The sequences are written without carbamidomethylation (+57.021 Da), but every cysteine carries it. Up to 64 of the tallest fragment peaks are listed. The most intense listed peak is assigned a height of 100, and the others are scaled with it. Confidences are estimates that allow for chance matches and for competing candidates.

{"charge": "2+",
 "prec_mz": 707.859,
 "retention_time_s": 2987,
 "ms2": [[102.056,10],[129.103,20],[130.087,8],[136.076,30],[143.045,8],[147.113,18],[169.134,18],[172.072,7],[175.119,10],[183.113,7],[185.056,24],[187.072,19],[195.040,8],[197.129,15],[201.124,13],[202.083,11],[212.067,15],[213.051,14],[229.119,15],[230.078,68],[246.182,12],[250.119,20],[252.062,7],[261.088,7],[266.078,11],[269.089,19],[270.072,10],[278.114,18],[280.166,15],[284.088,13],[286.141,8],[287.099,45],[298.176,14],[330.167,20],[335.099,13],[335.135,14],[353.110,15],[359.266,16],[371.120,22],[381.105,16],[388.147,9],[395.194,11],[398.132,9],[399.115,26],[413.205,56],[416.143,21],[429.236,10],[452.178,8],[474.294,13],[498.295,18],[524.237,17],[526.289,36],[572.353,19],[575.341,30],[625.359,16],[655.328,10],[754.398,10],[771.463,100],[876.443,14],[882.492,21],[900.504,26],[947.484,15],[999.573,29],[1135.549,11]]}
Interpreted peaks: y1 (147.11); y2 (246.18); y3 (359.27); y4 (474.29); y5 (575.34); y7 (771.46); y8 (900.50); y9 (999.57); b2 (230.08); b3 (287.10); b4 (416.14); y1-H2O (129.10); y1-NH3 (130.09); y8-H2O (882.49); b2-H2O (212.07); b2-NH3 (213.05); b3-H2O (269.09); b3-NH3 (270.07); b4-H2O (398.13); b4-NH3 (399.12); a2 (202.08); a4 (388.15); int PV-CO (169.13); int NG (172.07); int VT-H2O (183.11); int GE (187.07); int PV (197.13); int VT (201.12); int EV (229.12); int PVT-H2O (280.17); int GEV (286.14); int PVT (298.18); int TDL (330.17); int PVTD (413.21); int VTDL (429.24); int PVTDL (526.29); int PVTDLV (625.36); E immonium (102.06)
Suggested sequence: DNGEVEPVTDLVK
Probability correct: 0.99
Modified residues: none; Chemical formula: C60H99N15O24; Bond coverage: 10 of 12; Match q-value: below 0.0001; From protein: Lipoprotein (HMPREF9195_01444, A0AA87NQL0); Neutral mass: 1413.703 Da

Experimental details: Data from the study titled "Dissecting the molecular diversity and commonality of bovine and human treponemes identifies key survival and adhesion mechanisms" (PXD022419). Sample conditions: material: cell pellet. Digestion of the proteins employed trypsin. The measurements were made on Q Exactive.